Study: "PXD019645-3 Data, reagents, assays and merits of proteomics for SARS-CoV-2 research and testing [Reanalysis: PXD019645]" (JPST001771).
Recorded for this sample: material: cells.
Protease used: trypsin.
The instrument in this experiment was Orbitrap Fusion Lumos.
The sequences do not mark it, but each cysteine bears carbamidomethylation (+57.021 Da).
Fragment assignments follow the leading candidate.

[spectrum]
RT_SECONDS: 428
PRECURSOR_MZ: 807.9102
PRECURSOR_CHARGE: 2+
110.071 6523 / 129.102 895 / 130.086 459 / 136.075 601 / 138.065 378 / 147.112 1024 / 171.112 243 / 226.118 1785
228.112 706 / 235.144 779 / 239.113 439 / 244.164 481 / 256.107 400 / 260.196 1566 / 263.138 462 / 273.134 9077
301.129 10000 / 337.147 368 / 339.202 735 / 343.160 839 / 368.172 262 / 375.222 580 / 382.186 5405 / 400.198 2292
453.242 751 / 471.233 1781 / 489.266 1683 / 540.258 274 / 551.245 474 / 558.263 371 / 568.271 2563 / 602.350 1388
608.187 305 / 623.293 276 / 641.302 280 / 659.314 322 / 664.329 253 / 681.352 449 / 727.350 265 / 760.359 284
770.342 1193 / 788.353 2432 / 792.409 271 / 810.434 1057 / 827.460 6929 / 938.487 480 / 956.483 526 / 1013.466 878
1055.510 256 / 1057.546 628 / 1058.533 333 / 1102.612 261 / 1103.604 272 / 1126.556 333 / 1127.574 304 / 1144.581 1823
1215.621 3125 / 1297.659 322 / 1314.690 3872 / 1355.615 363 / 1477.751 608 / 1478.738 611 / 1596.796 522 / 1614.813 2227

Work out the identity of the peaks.
| m/z | ion |
|---|---|
| 110.071 | H immonium |
| 129.102 | y(1)-H2O |
| 130.086 | y(1)-NH3 |
| 136.075 | Y immonium |
| 147.112 | y(1) |
| 171.112 | int. VA |
| 226.118 | int. PQ |
| 235.144 | int. YV-CO |
| 260.196 | y(2) |
| 263.138 | int. YV |
| 273.134 | a(2) |
| 301.129 | b(2) |
| 339.202 | int. PQL |
| 343.160 | int. LND |
| 375.222 | y(3) |
| 382.186 | b(3)-H2O |
| 400.198 | b(3) |
| 453.242 | int. PQLN |
| 471.233 | b(4) |
| 489.266 | y(4) |
| 540.258 | b(5)-H2O |
| 558.263 | b(5) |
| 568.271 | int. PQLND |
| 602.350 | y(5) |
| 641.302 | b(6)-H2O |
| 659.314 | b(6) |
| 681.352 | int. PQLNDL |
| 760.359 | a(7) |
| 770.342 | b(7)-H2O |
| 788.353 | b(7) |
| 810.434 | y(7)-NH3 |
| 827.460 | y(7) |
| 938.487 | y(8)-H2O |
| 1013.466 | b(9) |
| 1057.546 | y(9) |
| 1126.556 | b(10) |
| 1144.581 | y(10) |
| 1215.621 | y(11) |
| 1297.659 | y(12)-NH3 |
| 1314.690 | y(12) |
| 1355.615 | b(12) |
| 1477.751 | y(13) |
| 1614.813 | prec |

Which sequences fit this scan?
HYVASTEPQLNDLK
Estimated probability: 99%